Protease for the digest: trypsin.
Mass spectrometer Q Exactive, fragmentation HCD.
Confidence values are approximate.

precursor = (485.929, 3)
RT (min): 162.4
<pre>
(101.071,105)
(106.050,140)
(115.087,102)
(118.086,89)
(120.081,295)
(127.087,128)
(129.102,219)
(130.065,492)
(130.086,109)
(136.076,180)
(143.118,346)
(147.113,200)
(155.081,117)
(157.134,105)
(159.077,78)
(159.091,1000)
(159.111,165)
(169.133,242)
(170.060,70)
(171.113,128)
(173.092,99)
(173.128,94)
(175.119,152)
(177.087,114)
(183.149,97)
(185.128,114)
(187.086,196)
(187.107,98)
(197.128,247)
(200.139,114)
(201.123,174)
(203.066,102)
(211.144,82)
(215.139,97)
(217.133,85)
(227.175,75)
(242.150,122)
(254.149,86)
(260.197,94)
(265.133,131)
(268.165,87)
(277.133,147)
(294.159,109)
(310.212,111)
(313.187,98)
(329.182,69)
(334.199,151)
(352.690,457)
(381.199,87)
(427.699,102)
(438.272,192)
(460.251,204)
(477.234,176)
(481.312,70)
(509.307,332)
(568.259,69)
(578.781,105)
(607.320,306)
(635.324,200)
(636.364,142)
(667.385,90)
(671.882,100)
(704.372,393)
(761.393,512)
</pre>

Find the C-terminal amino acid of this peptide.
Lysine, K.

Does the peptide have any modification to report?
Modifications to report: none.

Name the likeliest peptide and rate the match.
1. PVLQAWGPFNQAK - near certain, 99%

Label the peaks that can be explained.
Q immonium at 101.07, F immonium at 120.08, int(GP-CO) at 127.09, y1-H2O at 129.10, y1-NH3 at 130.09, y1 at 147.11, int(GP) at 155.08, W immonium at 159.09, a2 at 169.13, b2 at 197.13, y2-H2O at 200.14, y2-NH3 at 201.12, int(LQ) at 242.15, b3 at 310.21, int(LQA) at 313.19, y3-NH3 at 329.18, y6^2 at 352.69, y7^2 at 381.20, b4 at 438.27, y4 at 460.25, a5 at 481.31, b5 at 509.31, y5 at 607.32, y6 at 704.37, y7 at 761.39

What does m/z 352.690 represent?
Ion: y6^2. m/z: 352.690. Corresponds to the last 6 residues (PFNQAK), charge 2+.